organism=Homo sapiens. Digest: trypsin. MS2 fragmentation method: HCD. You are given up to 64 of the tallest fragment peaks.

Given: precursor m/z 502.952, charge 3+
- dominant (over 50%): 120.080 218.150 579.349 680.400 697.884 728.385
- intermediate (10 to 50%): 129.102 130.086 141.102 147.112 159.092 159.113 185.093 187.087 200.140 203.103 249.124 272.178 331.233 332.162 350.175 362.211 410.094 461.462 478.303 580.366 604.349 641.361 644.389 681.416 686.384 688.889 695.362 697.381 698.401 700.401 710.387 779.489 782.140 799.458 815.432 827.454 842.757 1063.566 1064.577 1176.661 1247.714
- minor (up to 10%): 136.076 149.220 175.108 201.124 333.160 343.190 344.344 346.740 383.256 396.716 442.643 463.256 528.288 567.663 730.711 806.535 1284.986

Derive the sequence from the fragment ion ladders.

The 3+ precursor at m/z 502.952 corresponds to a neutral mass of 1505.834 Da.

Here is the y series, read from the C-terminus and starting from water plus a proton (19.018):
y1 147.112: +128.094 = K
y2 218.150: +71.038 = A
y3 331.233: +113.083 = L/I
y4 478.303: +147.070 = F
y5 579.349: +101.046 = T
y6 680.400: +101.051 = T
What remains between the final y ion and the whole peptide (MH+)? 826.44 = a gap (residues unknown)

From a start of one proton (1.007), the b ions read from the N-terminal end:
b? 641.361: +640.354 = a gap (residues unknown)
b? 728.385: +87.024 = S
b? 827.454: +99.069 = V

Sequence with mass gaps: [gap 640.354]SVTTFLAK. I and L are not distinguished.

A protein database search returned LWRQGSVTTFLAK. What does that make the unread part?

LWRQG weighs 640.345, for the gap of 640.354.
Total: 1505.835 Da calculated, 1505.834 Da from the precursor.

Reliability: firm, 99%
Labelled peaks: {"immonium F": 120.080, "y1-H2O": 129.102, "y1-NH3": 130.086, "y1": 147.112, "immonium W": 159.092, "internal-TT-CO": 175.108, "internal-TT-H2O": 185.093, "y2-H2O": 200.140, "y2-NH3": 201.124, "internal-TT": 203.103, "y2": 218.150, "internal-TF": 249.124, "a2": 272.178, "y3": 331.233, "internal-WR": 343.190, "internal-TTFL": 463.256, "y4": 478.303, "y5": 579.349, "y11 2+": 604.349, "b5": 641.361, "y6": 680.400, "y12 2+": 697.381, "y12 2+ M+1": 697.884, "b6-H2O": 710.387, "b6": 728.385, "a7": 799.458, "b7": 827.454}